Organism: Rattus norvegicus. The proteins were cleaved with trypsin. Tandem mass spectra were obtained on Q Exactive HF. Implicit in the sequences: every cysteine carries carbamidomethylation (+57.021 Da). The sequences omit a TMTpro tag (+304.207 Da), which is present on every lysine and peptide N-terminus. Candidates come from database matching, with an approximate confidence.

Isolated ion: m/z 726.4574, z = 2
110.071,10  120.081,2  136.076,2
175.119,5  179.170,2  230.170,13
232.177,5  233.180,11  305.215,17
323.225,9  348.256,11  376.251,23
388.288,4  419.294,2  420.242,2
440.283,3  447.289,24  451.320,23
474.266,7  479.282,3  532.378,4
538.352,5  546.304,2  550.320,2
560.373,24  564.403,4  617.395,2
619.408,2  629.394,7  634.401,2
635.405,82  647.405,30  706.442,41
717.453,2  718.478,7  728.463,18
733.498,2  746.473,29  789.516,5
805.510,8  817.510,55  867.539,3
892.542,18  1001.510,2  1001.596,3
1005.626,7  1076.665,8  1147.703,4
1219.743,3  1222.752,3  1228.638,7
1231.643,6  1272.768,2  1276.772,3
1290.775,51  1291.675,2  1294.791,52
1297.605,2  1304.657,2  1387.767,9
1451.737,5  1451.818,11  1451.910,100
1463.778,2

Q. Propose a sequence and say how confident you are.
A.
1. AALSVAPSK | 99%

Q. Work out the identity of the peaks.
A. 451.320 = y1 | 538.352 = y2 | 635.405 = y3 | 706.442 = y4 | 805.510 = y5 | 892.542 = y6 | 1005.626 = y7 | 1076.665 = y8 | 376.251 = b1 | 447.289 = b2 | 560.373 = b3 | 647.405 = b4 | 746.473 = b5 | 817.510 = b6 | 1001.596 = b8 | 617.395 = y3-H2O | 629.394 = b4-H2O | 728.463 = b5-H2O | 348.256 = a1 | 419.294 = a2 | 532.378 = a3 | 619.408 = a4 | 718.478 = a5 | 789.516 = a6 | 717.453 = precursor-H2O++ | 1451.910 = precursor | 305.215 = intact tag

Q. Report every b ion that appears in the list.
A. b1, b2, b3, b4, b5, b6 and b8.

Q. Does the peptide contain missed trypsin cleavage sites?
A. No missed cleavages.

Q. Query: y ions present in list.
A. y1, y2, y3, y4, y5, y6, y7 and y8.